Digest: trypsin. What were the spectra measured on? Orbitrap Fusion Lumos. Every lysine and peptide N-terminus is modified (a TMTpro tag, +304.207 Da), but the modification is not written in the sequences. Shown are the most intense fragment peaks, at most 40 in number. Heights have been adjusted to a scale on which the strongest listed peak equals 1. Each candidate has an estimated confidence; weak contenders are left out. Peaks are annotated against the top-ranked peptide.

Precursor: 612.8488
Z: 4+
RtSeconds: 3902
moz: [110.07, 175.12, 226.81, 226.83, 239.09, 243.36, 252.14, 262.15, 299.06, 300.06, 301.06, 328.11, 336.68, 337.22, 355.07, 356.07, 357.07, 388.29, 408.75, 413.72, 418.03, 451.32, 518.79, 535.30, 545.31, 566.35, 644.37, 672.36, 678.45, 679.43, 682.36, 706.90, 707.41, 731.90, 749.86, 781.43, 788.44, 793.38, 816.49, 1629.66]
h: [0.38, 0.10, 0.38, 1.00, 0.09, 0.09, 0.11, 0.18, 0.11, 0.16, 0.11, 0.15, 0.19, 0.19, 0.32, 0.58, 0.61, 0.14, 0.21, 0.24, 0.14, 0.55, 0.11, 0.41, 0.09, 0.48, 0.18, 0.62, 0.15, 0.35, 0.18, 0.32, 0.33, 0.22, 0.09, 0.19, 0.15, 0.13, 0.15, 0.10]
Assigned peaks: y1 451.32; y2 566.35; y3 679.43; y4 816.49; y4++ 408.75; y10++ 706.90; b2 535.30; b3 672.36; b3++ 336.68; b5++ 413.72; b7++ 518.79; b10++ 682.36; b11++ 731.90; b12++ 781.43; a3 644.37; int(PGP) 252.14; imm H 110.07; y10++ isotope 707.41
Best candidate: TEHPGPLPETVVAHLDK
ID confidence: 0.99
Mods: only the fixed ones; Precursor mass error: -0.4 ppm; Intensity explained: 51%; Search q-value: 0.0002; Neutral mass: 2447.366 Da; Stretches of unproven order: T1-E2, P4-G5, P6-L7, P8-T10